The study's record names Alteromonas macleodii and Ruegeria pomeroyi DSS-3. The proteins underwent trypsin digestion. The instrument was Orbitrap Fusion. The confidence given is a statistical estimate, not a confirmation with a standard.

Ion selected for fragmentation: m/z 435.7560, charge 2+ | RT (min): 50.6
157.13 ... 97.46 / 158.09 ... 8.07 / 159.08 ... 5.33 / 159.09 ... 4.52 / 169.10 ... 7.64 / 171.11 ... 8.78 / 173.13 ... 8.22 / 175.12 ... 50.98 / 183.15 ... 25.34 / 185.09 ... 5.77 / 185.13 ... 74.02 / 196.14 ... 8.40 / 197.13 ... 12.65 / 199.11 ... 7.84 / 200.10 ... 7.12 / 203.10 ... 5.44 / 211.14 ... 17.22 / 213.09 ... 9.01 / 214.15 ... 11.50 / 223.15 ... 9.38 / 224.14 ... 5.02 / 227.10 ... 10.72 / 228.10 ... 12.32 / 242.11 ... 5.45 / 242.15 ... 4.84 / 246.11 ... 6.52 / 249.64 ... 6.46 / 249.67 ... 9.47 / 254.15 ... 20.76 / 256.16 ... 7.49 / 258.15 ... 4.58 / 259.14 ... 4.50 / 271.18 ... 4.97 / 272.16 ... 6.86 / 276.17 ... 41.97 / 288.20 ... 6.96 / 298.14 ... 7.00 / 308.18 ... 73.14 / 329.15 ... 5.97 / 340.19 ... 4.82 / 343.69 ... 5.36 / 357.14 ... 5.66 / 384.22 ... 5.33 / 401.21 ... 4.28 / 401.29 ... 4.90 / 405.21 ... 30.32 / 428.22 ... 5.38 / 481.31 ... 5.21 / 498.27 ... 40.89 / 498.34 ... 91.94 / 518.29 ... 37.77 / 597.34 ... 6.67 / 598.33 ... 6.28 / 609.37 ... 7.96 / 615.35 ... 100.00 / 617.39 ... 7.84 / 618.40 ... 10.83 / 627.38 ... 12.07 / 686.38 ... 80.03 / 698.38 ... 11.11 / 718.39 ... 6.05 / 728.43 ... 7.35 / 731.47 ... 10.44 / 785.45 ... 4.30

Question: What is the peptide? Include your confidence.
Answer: AIAPIETR - 99%

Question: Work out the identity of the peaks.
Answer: 615.35 y5, 157.13 a2, 686.38 y6, 185.13 b2, 308.18 y5^2, 175.12 y1, 276.17 y2, 518.29 y4, 405.21 y3, 183.15 internal PI-CO, 211.14 internal PI, 158.09 y1-NH3, 169.10 internal AP, 256.16 b3, 597.34 y5-H2O, 343.69 y6^2, 340.19 internal PIE, 259.14 y2-NH3
Another precursor seems to contribute: SGTEPLIR (2+, m/z 436.75): 246.11 b3, 288.20 y2, 401.29 y3, 498.34 y4, 627.38 y5, 728.43 y6, 785.45 y7